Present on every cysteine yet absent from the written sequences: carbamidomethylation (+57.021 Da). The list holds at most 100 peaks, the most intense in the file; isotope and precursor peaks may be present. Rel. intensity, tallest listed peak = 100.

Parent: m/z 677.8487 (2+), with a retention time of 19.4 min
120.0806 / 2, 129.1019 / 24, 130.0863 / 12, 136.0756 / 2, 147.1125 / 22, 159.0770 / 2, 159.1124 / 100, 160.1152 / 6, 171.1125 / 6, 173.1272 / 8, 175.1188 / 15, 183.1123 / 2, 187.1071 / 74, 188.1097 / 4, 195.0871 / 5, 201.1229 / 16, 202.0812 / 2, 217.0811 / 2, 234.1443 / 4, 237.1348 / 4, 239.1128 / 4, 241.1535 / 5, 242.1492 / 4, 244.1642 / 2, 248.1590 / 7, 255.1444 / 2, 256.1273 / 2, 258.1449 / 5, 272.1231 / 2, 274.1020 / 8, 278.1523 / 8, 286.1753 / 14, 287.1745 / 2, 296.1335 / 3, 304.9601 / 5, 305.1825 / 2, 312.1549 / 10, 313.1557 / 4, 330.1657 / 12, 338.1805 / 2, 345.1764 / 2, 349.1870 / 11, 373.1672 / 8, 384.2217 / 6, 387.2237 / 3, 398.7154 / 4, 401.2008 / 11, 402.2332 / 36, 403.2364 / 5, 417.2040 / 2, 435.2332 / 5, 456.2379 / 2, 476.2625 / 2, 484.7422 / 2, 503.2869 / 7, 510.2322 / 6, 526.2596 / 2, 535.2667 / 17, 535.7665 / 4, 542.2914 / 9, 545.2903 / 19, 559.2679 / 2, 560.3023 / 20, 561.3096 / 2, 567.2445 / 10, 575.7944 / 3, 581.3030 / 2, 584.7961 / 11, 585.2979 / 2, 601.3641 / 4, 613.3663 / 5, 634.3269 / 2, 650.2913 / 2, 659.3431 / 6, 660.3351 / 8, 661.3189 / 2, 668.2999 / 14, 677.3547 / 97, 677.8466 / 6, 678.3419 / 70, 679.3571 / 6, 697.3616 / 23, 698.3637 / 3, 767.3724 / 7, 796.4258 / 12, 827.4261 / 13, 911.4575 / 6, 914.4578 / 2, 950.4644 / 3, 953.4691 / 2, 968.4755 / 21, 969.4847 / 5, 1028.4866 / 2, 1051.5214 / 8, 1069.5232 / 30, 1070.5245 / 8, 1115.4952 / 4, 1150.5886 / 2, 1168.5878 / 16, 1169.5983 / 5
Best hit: SVVTGDVHGTPGTK 99%
Modifications: none | Bonds covered: 13 of 13 | Neutral mass: 1353.683 Da
Assignments: y(1)-18 = 129.10, y(1)-17 = 130.09, y(1) = 147.11, TG internal = 159.08, a(2) = 159.11, a(2) M+1 = 160.12, VT-28 internal = 173.13, VT-18 internal = 183.11, b(2) = 187.11, b(2) M+1 = 188.11, HG internal = 195.09, VT internal = 201.12, VH internal = 237.13, y(2) = 248.16, GTP internal = 256.13, VTG internal = 258.14, GDV internal = 272.12, TGD internal = 274.10, b(3) = 286.18, y(3)-18 = 287.17, HGT internal = 296.13, y(3) = 305.18, y(7)^2 = 349.19, y(4)-18 = 384.22, b(4) = 387.22, y(8)^2 = 398.72, y(4) = 402.23, y(4) M+1 = 403.24, y(9)^2 = 456.24, y(10)^2 = 484.74, y(5) = 503.29, y(11)-18^2 = 526.26, y(11)^2 = 535.27, y(11)^2 M+1 = 535.77, y(6)-18 = 542.29, b(6) = 559.27, y(6) = 560.30, y(6) M+1 = 561.31, y(12)-18^2 = 575.79, y(12)^2 = 584.80, y(12)^2 M+1 = 585.30, y(13)^2 = 634.33, precursor^2 = 677.85, y(7) = 697.36, y(7) M+1 = 698.36, y(8) = 796.43, y(9) = 911.46, y(10)-18 = 950.46, b(10) = 953.47, y(10) = 968.48, y(10) M+1 = 969.48, y(11)-18 = 1051.52, y(11) = 1069.52, y(11) M+1 = 1070.52, y(12)-18 = 1150.59, y(12) = 1168.59, y(12) M+1 = 1169.60

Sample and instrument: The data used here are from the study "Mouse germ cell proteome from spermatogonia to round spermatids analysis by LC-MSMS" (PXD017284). Organism of origin: Mus musculus. Sample details: material: male germ cells; fraction: fraction 1. Digested with trypsin. Spectra were recorded on Q Exactive HF using HCD fragmentation.